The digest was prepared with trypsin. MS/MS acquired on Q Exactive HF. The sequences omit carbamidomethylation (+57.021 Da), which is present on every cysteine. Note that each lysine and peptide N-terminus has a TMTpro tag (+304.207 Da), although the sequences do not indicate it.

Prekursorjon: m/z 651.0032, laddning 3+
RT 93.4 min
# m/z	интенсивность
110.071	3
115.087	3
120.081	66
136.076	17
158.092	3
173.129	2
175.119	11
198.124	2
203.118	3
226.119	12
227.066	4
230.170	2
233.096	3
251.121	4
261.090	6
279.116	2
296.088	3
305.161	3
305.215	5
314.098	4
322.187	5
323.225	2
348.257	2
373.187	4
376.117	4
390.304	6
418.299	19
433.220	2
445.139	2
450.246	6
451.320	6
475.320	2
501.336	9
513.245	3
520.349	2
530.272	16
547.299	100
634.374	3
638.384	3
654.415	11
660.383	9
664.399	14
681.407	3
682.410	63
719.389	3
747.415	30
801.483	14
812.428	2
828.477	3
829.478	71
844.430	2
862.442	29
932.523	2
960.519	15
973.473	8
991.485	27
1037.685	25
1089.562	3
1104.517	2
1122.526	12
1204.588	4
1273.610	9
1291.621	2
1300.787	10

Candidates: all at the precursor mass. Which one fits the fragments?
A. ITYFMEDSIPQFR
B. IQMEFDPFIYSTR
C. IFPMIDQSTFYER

Selected: A, ITYFMEDSIPQFR.

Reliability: firm
Fragment annotation:
175.119,y1 +R
322.187,y2 +F
450.246,y3 +Q
547.299,y4 +P
660.383,y5 +I
747.415,y6 +S
862.442,y7 +D
991.485,y8 +E
1122.526,y9 +M
418.299,b1 +I
682.410,b3 +TY
829.478,b4 +F
960.519,b5 +M
1089.562,b6 +E
1204.588,b7 +D
1291.621,b8 +S
158.092,y1-NH3
305.161,y2-NH3
433.220,y3-NH3
530.272,y4-NH3
844.430,y7-H2O
973.473,y8-H2O
1104.517,y9-H2O
501.336,b2-H2O
664.399,b3-H2O
1273.610,b8-H2O
390.304,a1
654.415,a3
801.483,a4
932.523,a5
198.124,int. PQ-CO
226.119,int. PQ
233.096,int. ME-CO
251.121,int. FM-CO
261.090,int. ME
279.116,int. FM
373.187,int. PQF
376.117,int. MED
120.081,imm. F
136.076,imm. Y
305.215,tag ion